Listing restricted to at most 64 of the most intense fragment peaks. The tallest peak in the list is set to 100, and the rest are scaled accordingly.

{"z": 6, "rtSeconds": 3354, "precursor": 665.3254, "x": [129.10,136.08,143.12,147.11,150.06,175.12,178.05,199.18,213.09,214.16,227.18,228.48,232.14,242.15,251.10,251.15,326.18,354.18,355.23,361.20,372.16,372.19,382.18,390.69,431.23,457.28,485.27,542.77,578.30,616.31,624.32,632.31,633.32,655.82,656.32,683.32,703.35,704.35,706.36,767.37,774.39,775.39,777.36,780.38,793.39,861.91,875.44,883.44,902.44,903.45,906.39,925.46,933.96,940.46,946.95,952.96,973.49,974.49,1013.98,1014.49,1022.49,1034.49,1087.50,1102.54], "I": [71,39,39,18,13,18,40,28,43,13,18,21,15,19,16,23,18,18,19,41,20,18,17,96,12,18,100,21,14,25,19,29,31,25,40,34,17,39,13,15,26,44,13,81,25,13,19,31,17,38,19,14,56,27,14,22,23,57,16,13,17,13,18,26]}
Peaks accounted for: 175.12: y1 +R, 683.32: y6, 780.38: y7 +P, 390.69: y7^2, 251.15: b2 +HL, 777.36: b6, 906.39: b7 +E, 1034.49: b8 +K, 382.18: y7-NH3^2, 136.08: immonium Y
Suggested sequence: HLESFYEKPPPGLIKEDETKPEDCIPDVPGNEHAR 60%
Measured neutral mass: 3985.909 Da

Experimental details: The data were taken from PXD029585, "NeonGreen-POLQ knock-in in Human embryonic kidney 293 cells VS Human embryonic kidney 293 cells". Species of origin: Homo sapiens. Recorded for this sample: strain: HEK-293T; material: nuclear extract; extract: mNeonGreen-Trap immunoprecipitation. The proteins had been digested by trypsin. Fragmentation: HCD; instrument: Orbitrap Exploris 480.